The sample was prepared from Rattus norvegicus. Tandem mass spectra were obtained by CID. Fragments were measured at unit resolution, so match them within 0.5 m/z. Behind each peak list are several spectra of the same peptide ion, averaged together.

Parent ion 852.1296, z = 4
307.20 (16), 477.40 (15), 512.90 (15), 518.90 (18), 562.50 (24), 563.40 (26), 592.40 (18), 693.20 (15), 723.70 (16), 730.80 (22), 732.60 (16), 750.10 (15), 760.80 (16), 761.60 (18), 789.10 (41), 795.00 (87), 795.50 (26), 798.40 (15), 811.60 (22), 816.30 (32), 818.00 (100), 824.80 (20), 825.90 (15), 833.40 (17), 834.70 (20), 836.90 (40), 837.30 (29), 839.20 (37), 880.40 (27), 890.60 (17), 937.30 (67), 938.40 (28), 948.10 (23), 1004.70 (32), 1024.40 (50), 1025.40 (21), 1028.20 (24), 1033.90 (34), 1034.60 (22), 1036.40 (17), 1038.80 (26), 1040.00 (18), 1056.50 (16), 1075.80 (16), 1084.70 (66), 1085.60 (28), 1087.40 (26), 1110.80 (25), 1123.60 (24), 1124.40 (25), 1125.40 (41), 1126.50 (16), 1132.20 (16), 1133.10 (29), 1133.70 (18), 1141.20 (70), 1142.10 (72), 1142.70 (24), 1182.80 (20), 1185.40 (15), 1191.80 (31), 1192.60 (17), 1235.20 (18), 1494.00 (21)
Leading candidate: LHNPPTVNYSPNEGQMDLC(cam)ITSGC(cam)QDGLC(cam)K
Confidence in the match: secure
Chemical formula: C140H221N41O50S4 | Bond coverage: 17 of 29 | Protein match: Kynurenine/alpha-aminoadipate aminotransferase, mitochondrial (Aadat, Q64602) | Taxon: Rattus norvegicus | Residues whose order the peaks leave open: L1-Y9, P11-E13, C24-Q25, C29-K30
Interpreted peaks: y2 (307.20); y4 (477.40); y5 (592.40); y7 (880.40); y8 (937.30); y9 (1024.40); y9 2+ (512.90); y10 (1125.40); y10 2+ (563.40); y20 2+ (1142.10); y21 2+ (1185.40); b9 2+ (518.90); b10 (1123.60); b10 2+ (562.50); b13 2+ (732.60); b14 2+ (760.80); b15 2+ (824.80); b16 2+ (890.60); b17 2+ (948.10); b18 2+ (1004.70); b19 2+ (1084.70); b20 2+ (1141.20); b21 2+ (1191.80); b22 2+ (1235.20); b27 2+ (1494.00); b20-H2O 2+ (1132.20); b9 or y18 2+ (1036.40); y8 isotope (938.40); y9 isotope (1025.40); y10 isotope (1126.50)